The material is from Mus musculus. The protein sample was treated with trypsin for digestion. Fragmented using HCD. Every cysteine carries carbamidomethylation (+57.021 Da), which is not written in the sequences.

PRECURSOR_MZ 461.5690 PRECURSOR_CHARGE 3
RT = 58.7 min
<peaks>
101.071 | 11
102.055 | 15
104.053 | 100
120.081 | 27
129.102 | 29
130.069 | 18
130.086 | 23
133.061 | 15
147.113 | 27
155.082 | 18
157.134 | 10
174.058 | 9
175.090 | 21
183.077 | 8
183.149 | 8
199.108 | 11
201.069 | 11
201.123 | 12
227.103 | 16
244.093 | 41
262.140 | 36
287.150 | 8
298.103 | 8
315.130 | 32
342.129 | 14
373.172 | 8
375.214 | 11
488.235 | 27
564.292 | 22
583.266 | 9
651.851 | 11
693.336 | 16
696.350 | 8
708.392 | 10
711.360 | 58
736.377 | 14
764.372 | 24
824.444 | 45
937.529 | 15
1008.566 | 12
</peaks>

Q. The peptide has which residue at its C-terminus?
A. Lysine, K.

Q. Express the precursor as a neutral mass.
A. Computed: 1381.685 Da. Method: (m/z − 1.00728) × 3.

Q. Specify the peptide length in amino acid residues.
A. Its length is 11 residues.

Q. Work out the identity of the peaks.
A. y(1) +K = 147.113, y(4) +CRT = 564.292, y(5) +F = 711.360, y(6) +I = 824.444, y(7) +I = 937.529, y(8) +A = 1008.566, y(1)-18 = 129.102, y(1)-17 = 130.086, internal-DQ = 244.093, internal-DQA = 315.130, immonium Q = 101.071, immonium M = 104.053, immonium F = 120.081

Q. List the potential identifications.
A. MDQAIIFCRTK, probability 99%

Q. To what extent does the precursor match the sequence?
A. A theoretical m/z of 461.5688 puts the error at +0.4 ppm.

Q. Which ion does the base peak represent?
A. The ion observed at m/z 104.053 is immonium M. It represents the immonium ion of methionine.

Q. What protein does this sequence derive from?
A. ATP-dependent RNA helicase DDX1 (Ddx1, Q91VR5), residues 506 to 516.